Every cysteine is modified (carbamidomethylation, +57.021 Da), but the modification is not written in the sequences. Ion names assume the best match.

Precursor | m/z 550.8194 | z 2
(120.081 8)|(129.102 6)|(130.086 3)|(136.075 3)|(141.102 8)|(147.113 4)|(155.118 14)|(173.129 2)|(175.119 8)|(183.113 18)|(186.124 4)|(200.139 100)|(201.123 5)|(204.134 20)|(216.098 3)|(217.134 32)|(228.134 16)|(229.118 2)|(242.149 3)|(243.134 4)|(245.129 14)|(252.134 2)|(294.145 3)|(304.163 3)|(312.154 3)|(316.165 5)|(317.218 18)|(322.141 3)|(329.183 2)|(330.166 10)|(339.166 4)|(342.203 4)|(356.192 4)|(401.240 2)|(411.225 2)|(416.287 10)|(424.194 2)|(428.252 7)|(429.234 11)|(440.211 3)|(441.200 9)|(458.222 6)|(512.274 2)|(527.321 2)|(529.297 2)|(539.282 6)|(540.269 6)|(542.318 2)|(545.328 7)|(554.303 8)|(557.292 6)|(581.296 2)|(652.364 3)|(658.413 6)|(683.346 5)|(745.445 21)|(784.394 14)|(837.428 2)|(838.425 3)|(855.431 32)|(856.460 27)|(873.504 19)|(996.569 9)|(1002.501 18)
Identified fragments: 200.139 a2; 745.445 y7; 204.134 y2; 873.504 y8; 183.113 int. SL-H2O; 317.218 y3; 228.134 b2; 429.234 int. SLEV; 416.287 y4; 330.166 int. SLE; 428.252 y8-H2O++; 545.328 y5; 539.282 b5-NH3; 129.102 y1-H2O; 458.222 int. QSLE; 658.413 y6; 201.123 int. SL; 356.192 b3; 339.166 b3-NH3; 243.134 int. LE; 147.113 y1; 342.203 int. LEV; 186.124 y2-H2O; 312.154 int. SLE-H2O; 242.149 int. IQ; 130.086 y1-NH3; 216.098 int. QS; 173.129 int. SL-CO; 329.183 int. IQS; 527.321 y5-H2O; 229.118 int. EV
Candidate peptides:
* NIQSLEVIGK (99%)
Mods: none
Chemical formula: C48H85N13O16
Precursor mass error: +0.5 ppm
Explained intensity: 56%
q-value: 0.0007
Neutral mass: 1099.624 Da

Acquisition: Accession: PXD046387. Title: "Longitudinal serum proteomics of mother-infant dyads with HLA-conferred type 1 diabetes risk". The biological source of the sample is Homo sapiens. The sample: material: cord blood serum; clinical group: HLA-conferred type 1 diabetes risk; time: birth. For digestion, trypsin was used. Run on Q Exactive HF, fragmented with HCD.